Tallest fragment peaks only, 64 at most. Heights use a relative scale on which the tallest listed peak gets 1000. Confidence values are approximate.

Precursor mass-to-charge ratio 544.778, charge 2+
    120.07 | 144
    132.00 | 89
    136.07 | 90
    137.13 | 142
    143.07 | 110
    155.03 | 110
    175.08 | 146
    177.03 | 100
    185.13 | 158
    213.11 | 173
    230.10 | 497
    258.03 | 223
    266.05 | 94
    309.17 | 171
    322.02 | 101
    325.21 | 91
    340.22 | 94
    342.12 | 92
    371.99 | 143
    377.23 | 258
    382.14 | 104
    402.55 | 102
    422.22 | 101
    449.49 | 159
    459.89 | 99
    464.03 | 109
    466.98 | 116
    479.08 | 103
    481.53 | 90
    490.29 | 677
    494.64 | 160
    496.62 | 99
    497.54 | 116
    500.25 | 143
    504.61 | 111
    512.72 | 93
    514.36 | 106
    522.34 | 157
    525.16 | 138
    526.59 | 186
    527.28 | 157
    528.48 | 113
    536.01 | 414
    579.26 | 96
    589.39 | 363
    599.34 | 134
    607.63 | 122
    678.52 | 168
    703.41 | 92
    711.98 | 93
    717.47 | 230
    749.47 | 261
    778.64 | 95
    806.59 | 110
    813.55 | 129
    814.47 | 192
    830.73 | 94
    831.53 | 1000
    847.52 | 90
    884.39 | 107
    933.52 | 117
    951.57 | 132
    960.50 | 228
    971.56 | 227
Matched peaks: {"175.08": "y1", "377.23": "y3", "490.29": "y4", "589.39": "y5", "717.47": "y6", "831.53": "y7", "960.50": "y8", "258.03": "b2", "500.25": "b4", "599.34": "b5", "814.47": "y7-NH3", "230.10": "a2", "536.01": "p-H2O^2"}
Best candidate: (cam)-AENQVLAMR
Estimated probability: 0.90
PTMs: carbamidomethylation on the N-terminus
Calculated monoisotopic mass: 1087.5444 Da
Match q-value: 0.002
From protein: B-cell receptor-associated protein 31 (BCAP31, P51572)
Location: 205-213
Observed mass: 1087.541 Da
Order taken from the database: A7-M8

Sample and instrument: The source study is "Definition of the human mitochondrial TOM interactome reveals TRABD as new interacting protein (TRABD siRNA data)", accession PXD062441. Biological source: Homo sapiens. Experimental condition: strain: HEK293 Flp-In T-REx; material: whole cell lysate; medium: SILAC DMEM high glucose with 10% dialyzed FBS; time: 72 h after siRNA transfection; silac mix: TRABD siRNA versus non-targeting siRNA. Digestion of the proteins employed trypsin. Instrument: Orbitrap Ascend; fragmentation: HCD. Fragments were measured at unit resolution, so match them within 0.5 m/z.